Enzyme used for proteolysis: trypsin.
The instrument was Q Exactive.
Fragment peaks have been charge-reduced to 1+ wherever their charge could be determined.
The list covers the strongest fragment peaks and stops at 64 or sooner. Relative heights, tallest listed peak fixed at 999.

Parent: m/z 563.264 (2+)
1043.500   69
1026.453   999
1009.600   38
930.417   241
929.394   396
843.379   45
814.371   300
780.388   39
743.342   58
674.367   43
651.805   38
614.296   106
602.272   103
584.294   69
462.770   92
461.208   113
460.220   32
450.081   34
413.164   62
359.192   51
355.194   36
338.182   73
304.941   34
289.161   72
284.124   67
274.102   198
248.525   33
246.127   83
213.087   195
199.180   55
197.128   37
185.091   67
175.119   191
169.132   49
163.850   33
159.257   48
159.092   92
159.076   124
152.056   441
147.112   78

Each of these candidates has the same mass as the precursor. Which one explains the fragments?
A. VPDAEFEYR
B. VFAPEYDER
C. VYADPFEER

Answer: A

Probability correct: 99%
Fragment matches:
a2: 169.132
y1: 175.119
int. PD-28: 185.091
b2: 197.128
int. PD: 213.087
int. PDA: 284.124
y2: 338.182
int. PDAE: 413.164
y4: 614.296
y5: 743.342
y6: 814.371
y7: 929.394
y8: 1026.453